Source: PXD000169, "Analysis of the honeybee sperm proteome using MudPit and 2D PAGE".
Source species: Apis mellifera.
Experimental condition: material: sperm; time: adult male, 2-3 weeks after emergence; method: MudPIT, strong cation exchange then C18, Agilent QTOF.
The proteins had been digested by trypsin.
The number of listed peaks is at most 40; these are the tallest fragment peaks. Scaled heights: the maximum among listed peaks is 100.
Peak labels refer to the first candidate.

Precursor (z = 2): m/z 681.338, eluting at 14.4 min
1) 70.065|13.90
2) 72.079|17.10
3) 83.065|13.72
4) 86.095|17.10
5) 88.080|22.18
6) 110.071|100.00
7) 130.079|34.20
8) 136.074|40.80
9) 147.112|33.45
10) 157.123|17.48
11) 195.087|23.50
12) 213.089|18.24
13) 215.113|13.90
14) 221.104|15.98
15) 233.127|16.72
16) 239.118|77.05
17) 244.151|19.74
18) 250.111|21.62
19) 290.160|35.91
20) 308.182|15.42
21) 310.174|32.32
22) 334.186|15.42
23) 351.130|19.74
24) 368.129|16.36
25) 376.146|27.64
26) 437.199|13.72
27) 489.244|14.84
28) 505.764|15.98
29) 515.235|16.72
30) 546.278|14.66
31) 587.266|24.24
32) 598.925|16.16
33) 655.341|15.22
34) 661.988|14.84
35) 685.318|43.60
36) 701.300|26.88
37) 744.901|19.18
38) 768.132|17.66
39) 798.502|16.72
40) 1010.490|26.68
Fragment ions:
mz,ion
70.07,immonium P
86.10,immonium L/I
110.07,immonium H
136.07,immonium Y
147.11,y1
213.09,PD internal
221.10,b2-H2O
239.12,b2
310.17,y2
334.19,b3-H2O
376.15,PYD internal
489.24,DLPY internal
505.76,y8++
546.28,b5-H2O
685.32,y5
1010.49,y8
Matches: {"HTLPDLPYDYK": "99%"}
Mods: none
Molecular formula: C64H92N14O19
Share of listed intensity explained: 52%
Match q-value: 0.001
From protein: Superoxide dismutase (410082, A0A7M6UW24)
Organism: Apis mellifera
Precursor neutral mass: 1360.661 Da
Residues the ladder does not order: H1-T2, P4-L6, P7-D9